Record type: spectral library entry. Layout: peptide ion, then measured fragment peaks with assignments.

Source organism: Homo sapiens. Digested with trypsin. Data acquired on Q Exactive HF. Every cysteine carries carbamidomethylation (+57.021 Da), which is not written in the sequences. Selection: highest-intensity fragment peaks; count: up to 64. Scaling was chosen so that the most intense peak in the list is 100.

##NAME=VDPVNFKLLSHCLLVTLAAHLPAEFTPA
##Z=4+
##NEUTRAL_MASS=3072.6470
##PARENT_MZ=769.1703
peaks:
1) 215.10 (55) (b(2))
2) 221.13 (19)
3) 231.11 (18)
4) 251.15 (15)
5) 288.16 (47) (y(3))
6) 298.14 (100) (int(PAE))
7) 311.17 (25) (int(PVN))
8) 312.15 (38) (b(3))
9) 322.19 (18) (int(AHL))
10) 360.15 (18)
11) 393.22 (29) (int(LAAH))
12) 411.23 (27) (b(4))
13) 417.21 (26) (y(4)-H2O)
14) 445.21 (49) (int(PAEF))
15) 528.24 (35)
16) 546.25 (19) (y(5)-H2O)
17) 607.35 (56)
18) 655.36 (29)
19) 672.34 (22) (b(6))
20) 705.86 (20) (b(12)^2+)
21) 706.43 (50)
22) 711.90 (35)
23) 712.40 (38)
24) 712.89 (16)
25) 761.43 (29)
26) 762.42 (36) (b(13)^2+)
27) 784.39 (29)
28) 803.44 (18)
29) 812.48 (20)
30) 818.95 (29) (b(14)^2+)
31) 819.51 (34)
32) 837.44 (18)
33) 868.48 (23) (b(15)^2+)
34) 897.48 (41)
35) 904.49 (37)
36) 910.00 (19) (b(16)-H2O^2+)
37) 910.49 (16) (b(16)-NH3^2+)
38) 920.48 (17)
39) 937.51 (25)
40) 938.49 (20)
41) 939.52 (16)
42) 945.39 (28)
43) 1003.56 (22)
44) 1011.56 (16)
45) 1026.59 (18) (b(9))
46) 1046.58 (27) (b(19)^2+)
47) 1051.57 (27)
48) 1052.56 (17)
49) 1064.61 (44)
50) 1113.62 (20) (b(10))
51) 1115.12 (35) (b(20)^2+)
52) 1115.60 (34)
53) 1124.60 (25)
54) 1134.60 (29)
55) 1135.59 (20)
56) 1152.60 (18)
57) 1171.66 (49) (b(21)^2+)
58) 1213.18 (28)
59) 1214.16 (24)
60) 1233.65 (22) (b(11)-NH3)
61) 1251.67 (17)
62) 1320.22 (27) (b(24)^2+)
63) 1320.73 (53)
64) 1394.26 (17)
//
Estimated confidence: 0.99